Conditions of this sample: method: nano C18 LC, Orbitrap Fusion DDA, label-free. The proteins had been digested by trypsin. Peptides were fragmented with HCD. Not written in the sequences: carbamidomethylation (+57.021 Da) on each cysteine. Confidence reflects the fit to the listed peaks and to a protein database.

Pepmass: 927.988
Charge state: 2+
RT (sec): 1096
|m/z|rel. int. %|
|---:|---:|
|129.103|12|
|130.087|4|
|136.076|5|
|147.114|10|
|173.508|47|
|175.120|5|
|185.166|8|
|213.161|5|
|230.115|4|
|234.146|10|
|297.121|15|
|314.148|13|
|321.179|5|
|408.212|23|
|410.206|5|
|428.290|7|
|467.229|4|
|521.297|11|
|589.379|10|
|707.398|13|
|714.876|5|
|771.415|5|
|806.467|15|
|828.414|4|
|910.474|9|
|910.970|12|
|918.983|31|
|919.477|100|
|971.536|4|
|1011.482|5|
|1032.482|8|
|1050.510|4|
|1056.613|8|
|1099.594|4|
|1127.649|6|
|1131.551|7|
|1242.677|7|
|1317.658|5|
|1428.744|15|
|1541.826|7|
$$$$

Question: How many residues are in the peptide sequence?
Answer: Residues: 18.

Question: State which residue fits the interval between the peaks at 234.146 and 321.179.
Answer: The spacing of 87.033 matches serine (S), whose residue mass is 87.032.

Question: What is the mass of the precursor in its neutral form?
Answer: Subtract 1.00728 from the m/z and multiply the result by 2: 1853.961 Da.

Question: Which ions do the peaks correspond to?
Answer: 129.103 is y1-H2O; 130.087 is y1-NH3; 147.114 is y1; 185.166 is IV-CO internal; 213.161 is IV internal; 234.146 is y2; 297.121 is b3-NH3; 314.148 is b3; 321.179 is y3; 408.212 is y4; 410.206 is b4-NH3; 467.229 is b5-NH3; 521.297 is y5; 707.398 is y7; 714.876 is y14²⁺; 771.415 is y15²⁺; 806.467 is y8; 918.983 is precursor-H2O²⁺; 919.477 is precursor-NH3²⁺; 1032.482 is b10-NH3; 1056.613 is y10; 1127.649 is y11; 1131.551 is b11-NH3; 1242.677 is y12; 1317.658 is b13-NH3; 1428.744 is y14; 1541.826 is y15

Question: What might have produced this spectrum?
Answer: QGQLGEDAHIVSVISSSK 99%

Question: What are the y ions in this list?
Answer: y1, y2, y3, y4, y5, y7, y8, y10, y11, y12, y14 and y15.

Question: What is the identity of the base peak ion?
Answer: For m/z 919.477, the assignment is precursor-NH3²⁺: the whole peptide after loss of ammonia.

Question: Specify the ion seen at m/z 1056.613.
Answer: The peak at m/z 1056.613 belongs to y10, i.e. the last 10 residues (HIVSVISSSK), charge 1+.

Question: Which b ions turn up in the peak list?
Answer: b3.